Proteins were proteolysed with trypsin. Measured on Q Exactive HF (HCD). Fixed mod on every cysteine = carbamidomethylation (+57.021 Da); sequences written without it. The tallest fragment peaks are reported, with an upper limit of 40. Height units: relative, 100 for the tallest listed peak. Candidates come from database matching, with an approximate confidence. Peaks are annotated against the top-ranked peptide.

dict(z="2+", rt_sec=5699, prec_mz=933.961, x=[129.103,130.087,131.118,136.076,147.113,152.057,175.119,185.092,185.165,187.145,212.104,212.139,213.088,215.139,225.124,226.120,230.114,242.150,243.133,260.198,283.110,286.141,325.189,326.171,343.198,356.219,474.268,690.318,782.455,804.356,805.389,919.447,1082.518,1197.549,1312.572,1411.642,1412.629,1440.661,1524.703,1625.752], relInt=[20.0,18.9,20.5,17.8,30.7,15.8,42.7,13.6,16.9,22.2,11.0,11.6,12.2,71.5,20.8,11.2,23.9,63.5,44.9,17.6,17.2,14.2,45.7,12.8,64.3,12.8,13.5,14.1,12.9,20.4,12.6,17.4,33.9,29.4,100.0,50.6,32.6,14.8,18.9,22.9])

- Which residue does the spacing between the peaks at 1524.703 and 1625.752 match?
  Gap 101.049: threonine (T), residue mass 101.048.

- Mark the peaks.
  y1 +R 175.119, y4 +EVA 474.268, y8 919.447, y9 +Y 1082.518, y10 +D 1197.549, y11 +N[Deamidated] 1312.572, y12 +V 1411.642, y13 +L 1524.703, y14 +T 1625.752, b2 +LQ 242.150, b3 +T 343.198, b2-NH3 225.124, b3-H2O 325.189, b3-NH3 326.171, internal TL-CO 187.145, internal QT-H2O 212.104, internal TL 215.139, internal QT 230.114, immonium Y 136.076

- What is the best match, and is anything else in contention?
  * LQTLVN[Deamidated]DYNTTEEVAR	99%

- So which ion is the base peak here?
  Ion y11 is the peak at m/z 1312.572: the last 11 residues (NDYNTTEEVAR), charge 1+.

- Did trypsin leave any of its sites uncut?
  No, none.